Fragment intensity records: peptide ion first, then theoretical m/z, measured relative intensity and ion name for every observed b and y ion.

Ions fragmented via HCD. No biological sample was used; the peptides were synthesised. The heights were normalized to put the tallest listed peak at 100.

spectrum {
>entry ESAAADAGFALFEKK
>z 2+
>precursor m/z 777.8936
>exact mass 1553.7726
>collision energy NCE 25
         m/z  intensidade   atribuição
    1408.674            4          b14
    1338.705           10          y13
    1280.579            4          b13
    1267.668           25          y12
    1196.631           81          y11
    1151.537            4          b12
    1125.594          100          y10
    1010.567           77           y9
    1004.468           10          b11
     939.530           83           y8
     891.384            8          b10
     882.508           17           y7
     820.347           10           b9
     735.440           19           y6
     713.372           33      y14(2+)
     673.279            8           b8
     669.856           63      y13(2+)
     664.403           17           y5
     634.338           48      y12(2+)
     616.257           10           b7
     598.819           17      y11(2+)
     563.301            8      y10(2+)
     551.319           29           y4
     545.220           27           b6
     505.787            8       y9(2+)
     430.193           19           b5
     404.250           19           y3
     359.156           33           b4
     288.119           33           b3
     275.208           31           y2
     217.082            8           b2
     147.113           13           y1
}

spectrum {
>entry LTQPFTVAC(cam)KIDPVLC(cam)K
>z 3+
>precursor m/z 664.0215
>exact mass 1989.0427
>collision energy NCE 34
         m/z  intensidade   atribuição
    1403.739            8          y12
    1302.691           11          y11
    1203.622           26          y10
    1132.585           21           y9
     972.555           10           y8
     938.987            4      y16(2+)
     888.463            6      y15(2+)
     844.460           21           y7
     824.433           66      y14(2+)
     775.907           13      y13(2+)
     731.376           30           y6
     702.373           23      y12(2+)
     651.849           10      y11(2+)
     616.349          100           y5
     602.315           18      y10(2+)
     566.796            6       y9(2+)
     420.228           37           y3
     307.143           60           y2
     215.139           22           b2
     147.113           33           y1
}

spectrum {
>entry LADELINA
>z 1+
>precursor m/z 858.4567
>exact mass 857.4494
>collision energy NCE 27
         m/z  intensidade   atribuição
     769.409            8           b7
     655.366           32           b6
     542.282          100           b5
     430.266            4           y4
     429.198           59           b4
     317.182            6           y3
     300.155           15           b3
     204.098            7           y2
     185.128            1           b2
}